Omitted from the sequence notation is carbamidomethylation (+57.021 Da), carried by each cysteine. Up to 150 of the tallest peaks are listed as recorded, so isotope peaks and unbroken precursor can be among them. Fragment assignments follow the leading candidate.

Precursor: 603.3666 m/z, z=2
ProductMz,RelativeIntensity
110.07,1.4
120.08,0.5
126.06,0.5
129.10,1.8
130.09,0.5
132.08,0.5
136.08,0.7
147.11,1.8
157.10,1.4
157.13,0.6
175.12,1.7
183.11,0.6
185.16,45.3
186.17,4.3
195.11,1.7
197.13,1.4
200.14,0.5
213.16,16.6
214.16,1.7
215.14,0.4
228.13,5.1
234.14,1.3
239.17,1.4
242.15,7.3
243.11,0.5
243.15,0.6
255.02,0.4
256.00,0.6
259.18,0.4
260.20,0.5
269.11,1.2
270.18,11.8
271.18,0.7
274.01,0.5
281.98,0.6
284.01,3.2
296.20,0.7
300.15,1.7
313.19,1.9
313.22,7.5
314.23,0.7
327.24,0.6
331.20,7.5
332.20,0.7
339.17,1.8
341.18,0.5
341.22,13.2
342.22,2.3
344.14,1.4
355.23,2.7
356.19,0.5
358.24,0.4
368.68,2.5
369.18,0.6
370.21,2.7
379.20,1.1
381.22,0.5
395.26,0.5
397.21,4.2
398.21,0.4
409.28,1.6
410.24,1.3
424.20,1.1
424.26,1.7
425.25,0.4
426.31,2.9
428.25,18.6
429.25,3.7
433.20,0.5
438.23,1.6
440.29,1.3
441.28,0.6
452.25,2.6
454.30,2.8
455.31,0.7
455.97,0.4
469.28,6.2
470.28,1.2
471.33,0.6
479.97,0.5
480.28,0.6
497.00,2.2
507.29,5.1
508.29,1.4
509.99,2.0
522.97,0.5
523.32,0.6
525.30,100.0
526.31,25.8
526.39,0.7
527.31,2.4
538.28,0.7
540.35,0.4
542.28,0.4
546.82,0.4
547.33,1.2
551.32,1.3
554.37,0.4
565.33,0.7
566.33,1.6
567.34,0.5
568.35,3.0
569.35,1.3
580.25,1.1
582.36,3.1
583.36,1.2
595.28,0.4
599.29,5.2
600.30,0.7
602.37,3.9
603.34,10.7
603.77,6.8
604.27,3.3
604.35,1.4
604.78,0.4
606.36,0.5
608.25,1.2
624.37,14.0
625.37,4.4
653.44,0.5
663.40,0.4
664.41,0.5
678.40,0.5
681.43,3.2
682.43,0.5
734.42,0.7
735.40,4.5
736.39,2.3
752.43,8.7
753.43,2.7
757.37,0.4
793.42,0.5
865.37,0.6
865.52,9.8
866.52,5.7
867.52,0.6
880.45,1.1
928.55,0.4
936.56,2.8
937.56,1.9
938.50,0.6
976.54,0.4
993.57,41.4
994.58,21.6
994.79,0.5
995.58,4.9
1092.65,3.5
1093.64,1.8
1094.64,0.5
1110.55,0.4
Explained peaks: 147.11 is y1; 234.14 is y2; 331.20 is y3; 428.25 is y4; 525.30 is y5; 624.37 is y6; 752.43 is y7; 865.52 is y8; 936.56 is y9; 993.57 is y10; 1092.65 is y11; 546.82 is y11(2+); 213.16 is b2; 270.18 is b3; 341.22 is b4; 454.30 is b5; 582.36 is b6; 681.43 is b7; 129.10 is y1-H2O; 130.09 is y1-NH3; 313.19 is y3-H2O; 410.24 is y4-H2O; 507.29 is y5-H2O; 606.36 is y6-H2O; 734.42 is y7-H2O; 735.40 is y7-NH3; 424.26 is y8-H2O(2+); 976.54 is y10-NH3; 565.33 is b6-NH3; 664.41 is b7-NH3; 185.16 is a2; 313.22 is a4; 426.31 is a5; 653.44 is a7; 157.10 is internal-VG; 195.11 is internal-PP; 197.13 is internal-VP; 200.14 is internal-QV-CO; 228.13 is internal-QV; 242.15 is internal-LQ; 370.21 is internal-GALQ; 379.20 is internal-PPPS; 186.17 is a2 13C; 214.16 is b2 13C; 243.15 is internal-LQ 13C; 271.18 is b3 13C; 314.23 is a4 13C; 332.20 is y3 13C; 342.22 is b4 13C; 429.25 is y4 13C; 455.31 is b5 13C; 508.29 is y5-H2O 13C; 526.31 is y5 13C; 527.31 is y5 13C2; 583.36 is b6 13C; 625.37 is y6 13C; 682.43 is b7 13C; 753.43 is y7 13C; 866.52 is y8 13C; 867.52 is y8 13C2; 937.56 is y9 13C; 994.58 is y10 13C; 995.58 is y10 13C2; 1093.64 is y11 13C; 1094.64 is y11 13C2
Best hit: IVGALQVPPPSK - 99%
Elemental formula: C56H96N14O15
Theoretical neutral mass: 1204.7180 Da
Precursor error: +0.6 ppm
From protein: TBCC domain-containing protein 1 (TBCCD1, Q9NVR7)
Precursor neutral mass: 1204.719 Da

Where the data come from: In terms of species, the sample is from Homo sapiens. Tandem mass spectra were obtained by HCD.